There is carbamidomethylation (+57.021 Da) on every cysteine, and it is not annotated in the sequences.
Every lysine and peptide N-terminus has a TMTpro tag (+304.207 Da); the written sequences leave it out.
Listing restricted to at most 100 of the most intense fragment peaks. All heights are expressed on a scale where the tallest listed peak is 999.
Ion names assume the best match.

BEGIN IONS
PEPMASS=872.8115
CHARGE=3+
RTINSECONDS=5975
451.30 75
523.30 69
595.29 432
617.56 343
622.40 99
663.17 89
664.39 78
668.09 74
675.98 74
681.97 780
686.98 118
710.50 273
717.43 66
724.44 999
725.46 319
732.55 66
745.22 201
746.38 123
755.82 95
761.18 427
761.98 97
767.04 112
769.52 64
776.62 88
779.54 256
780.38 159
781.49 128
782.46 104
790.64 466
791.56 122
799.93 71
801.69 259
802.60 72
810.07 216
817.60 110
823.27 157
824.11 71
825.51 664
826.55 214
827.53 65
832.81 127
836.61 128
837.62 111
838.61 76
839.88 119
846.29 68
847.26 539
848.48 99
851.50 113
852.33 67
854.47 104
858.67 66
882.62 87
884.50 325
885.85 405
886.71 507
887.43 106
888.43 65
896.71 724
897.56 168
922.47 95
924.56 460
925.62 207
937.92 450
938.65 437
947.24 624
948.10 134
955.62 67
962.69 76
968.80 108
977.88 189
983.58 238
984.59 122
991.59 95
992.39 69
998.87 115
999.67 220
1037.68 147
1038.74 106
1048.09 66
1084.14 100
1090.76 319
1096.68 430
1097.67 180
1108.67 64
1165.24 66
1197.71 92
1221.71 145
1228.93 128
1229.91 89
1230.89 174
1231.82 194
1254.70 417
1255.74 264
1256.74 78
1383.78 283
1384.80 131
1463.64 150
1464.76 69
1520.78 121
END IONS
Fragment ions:
m/z 724.44: y6
m/z 825.51: y7
m/z 924.56: y8
m/z 1037.68: y9
m/z 1197.71: y10
m/z 1254.70: y11
m/z 1383.78: y12
m/z 1520.78: y13
m/z 761.18: y13(2+)
m/z 817.60: y14(2+)
m/z 523.30: b2
m/z 622.40: b3
m/z 769.52: b4
m/z 884.50: b5
m/z 983.58: b6
m/z 1096.68: b7
m/z 617.56: b8(2+)
m/z 681.97: b9(2+)
m/z 710.50: b10(2+)
m/z 790.64: b11(2+)
m/z 847.26: b12(2+)
m/z 896.71: b13(2+)
m/z 947.24: b14(2+)
m/z 1108.67: b17(2+)
m/z 1165.24: b18(2+)
m/z 1221.71: b19(2+)
m/z 887.43: b13-H2O(2+)
m/z 955.62: a6
m/z 725.46: y6 M+1
m/z 826.55: y7 M+1
m/z 925.62: y8 M+1
m/z 984.59: b6 M+1
m/z 1038.74: y9 M+1
m/z 1097.67: b7 M+1
m/z 1255.74: y11 M+1
m/z 1384.80: y12 M+1
Suggested sequence: AFVFDVIHEGCLVTPPELLR (confident)
Mods: only the fixed ones; Formula: C115[13C]7H191N27[15N]2O32S; Error: +0.8 ppm; From protein: Peroxisomal carnitine O-octanoyltransferase (CROT, Q9UKG9); Residues: 200-219; Species: Homo sapiens; Observed mass: 2615.413 Da; Residues the ladder does not order: A1-F2, P15-E17

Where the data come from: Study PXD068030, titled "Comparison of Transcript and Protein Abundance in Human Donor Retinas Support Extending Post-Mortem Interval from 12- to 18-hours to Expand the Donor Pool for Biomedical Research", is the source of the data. organism=Homo sapiens. The sample: material: retina (macular punch inferior to fovea); mixed in multiplex: post-mortem interval 12 h and 18 h, 7 donors; fraction: high pH fraction 30% acetonitrile. The sample was digested using trypsin. Fragment spectra were generated by CID and measured on Orbitrap Eclipse. Expect fragment mass errors of up to 0.5 m/z.